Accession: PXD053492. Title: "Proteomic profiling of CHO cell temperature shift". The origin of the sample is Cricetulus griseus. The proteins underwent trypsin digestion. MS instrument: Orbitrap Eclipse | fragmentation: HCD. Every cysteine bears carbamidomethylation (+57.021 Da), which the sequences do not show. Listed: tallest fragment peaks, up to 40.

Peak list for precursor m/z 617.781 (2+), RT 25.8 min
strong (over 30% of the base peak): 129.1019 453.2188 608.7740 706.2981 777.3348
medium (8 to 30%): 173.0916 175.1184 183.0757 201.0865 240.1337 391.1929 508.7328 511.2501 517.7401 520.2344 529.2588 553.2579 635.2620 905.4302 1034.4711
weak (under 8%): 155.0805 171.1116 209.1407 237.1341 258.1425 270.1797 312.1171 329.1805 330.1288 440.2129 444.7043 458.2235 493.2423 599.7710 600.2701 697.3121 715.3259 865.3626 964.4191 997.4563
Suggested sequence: EAERTQESER
Match probability: 0.45
Not ruled out: EARETQESER - 0.25; other - 0.30
The order of two neighbouring residues is in doubt.
Observed mass: 1233.547 Da
What each peak is for the leading candidate:
173.09  a2
175.12  y1
183.08  b2-H2O
201.09  b2
312.12  b3-H2O
330.13  b3
391.19  y3
444.70  y7-NH3^2
453.22  y7^2
508.73  y8-H2O^2
517.74  y8^2
520.23  y4
553.26  y9^2
608.77  parent-H2O^2
697.31  b6-H2O
715.33  b6
905.43  y7
1034.47  y8